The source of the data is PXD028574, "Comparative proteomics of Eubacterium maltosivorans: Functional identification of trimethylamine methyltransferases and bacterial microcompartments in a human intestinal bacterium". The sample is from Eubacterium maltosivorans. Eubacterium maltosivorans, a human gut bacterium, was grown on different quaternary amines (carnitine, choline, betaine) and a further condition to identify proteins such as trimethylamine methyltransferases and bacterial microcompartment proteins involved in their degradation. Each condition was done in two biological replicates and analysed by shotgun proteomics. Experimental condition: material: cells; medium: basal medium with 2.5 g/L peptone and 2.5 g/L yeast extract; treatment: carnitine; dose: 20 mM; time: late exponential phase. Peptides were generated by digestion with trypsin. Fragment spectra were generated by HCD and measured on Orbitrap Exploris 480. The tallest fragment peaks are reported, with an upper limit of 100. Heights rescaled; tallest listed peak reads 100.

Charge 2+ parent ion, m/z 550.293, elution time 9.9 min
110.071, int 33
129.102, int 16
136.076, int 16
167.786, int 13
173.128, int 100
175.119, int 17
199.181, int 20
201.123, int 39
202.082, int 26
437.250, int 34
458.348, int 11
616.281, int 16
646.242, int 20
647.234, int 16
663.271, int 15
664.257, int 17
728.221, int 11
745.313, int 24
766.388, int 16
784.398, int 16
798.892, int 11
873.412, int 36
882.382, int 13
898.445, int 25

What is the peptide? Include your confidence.
IIKEYYDR
ID confidence: secure
Alternative assignments: none

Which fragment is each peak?
873.412 [y6] | 745.313 [y5] | 199.181 [a2] | 175.119 [y1] | 136.076 [Y immonium] | 616.281 [y4]

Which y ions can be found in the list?
y1, y4, y5 and y6.

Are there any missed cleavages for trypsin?
Missed sites: 1, after K3.

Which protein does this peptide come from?
Type I-B CRISPR-associated protein Cas8b/Csh1 (CPZ25_013985, A0A4P9CAB0), residues 111 to 118.